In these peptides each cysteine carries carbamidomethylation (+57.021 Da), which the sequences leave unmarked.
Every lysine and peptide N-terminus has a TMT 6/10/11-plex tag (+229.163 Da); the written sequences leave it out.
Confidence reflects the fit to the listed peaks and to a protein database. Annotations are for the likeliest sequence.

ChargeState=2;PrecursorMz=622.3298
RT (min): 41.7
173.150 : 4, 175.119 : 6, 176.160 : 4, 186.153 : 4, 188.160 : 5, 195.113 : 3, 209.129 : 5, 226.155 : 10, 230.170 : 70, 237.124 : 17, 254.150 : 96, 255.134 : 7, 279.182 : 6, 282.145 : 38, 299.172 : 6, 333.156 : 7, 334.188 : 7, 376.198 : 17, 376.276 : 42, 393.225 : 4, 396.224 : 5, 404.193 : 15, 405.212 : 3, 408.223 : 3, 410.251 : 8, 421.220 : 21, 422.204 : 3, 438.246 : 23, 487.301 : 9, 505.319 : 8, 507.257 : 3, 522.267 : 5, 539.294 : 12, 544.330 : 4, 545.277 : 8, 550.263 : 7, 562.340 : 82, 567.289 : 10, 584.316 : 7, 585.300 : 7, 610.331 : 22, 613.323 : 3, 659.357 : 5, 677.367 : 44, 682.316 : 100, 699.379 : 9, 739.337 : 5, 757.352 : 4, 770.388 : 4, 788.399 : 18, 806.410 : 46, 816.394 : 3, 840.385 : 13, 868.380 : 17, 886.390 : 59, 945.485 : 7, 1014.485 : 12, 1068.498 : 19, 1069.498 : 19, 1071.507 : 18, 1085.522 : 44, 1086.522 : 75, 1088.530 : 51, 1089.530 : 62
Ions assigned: {"y1": 175.119, "intact tag": 230.170, "y5": 487.301, "b3": 545.277, "y6-H2O": 584.316, "y6-NH3": 585.300, "prec-H2O++": 613.323, "y7": 699.379, "b5": 757.352}
Call: AEDPDGLAAR 90%
Modifications: only the fixed ones
Theoretical neutral mass: 1242.6407 Da
Share of listed intensity explained: 10%
Source protein: KN motif and ankyrin repeat domain-containing protein 3 (Kank3, Q9Z1P7)
Taxon: Mus musculus
Order taken from the database: A1-D3, P4-D5, G6-A9

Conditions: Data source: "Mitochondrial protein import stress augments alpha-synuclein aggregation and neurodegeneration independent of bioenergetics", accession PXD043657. Sample species: Mus musculus. Conditions of this sample: material: spinal cord, Triton X-100 insoluble fraction; extract: 0.5% Triton X-100 insoluble fraction. Digestion of the proteins employed trypsin. Note that the instrument was Orbitrap Fusion Lumos.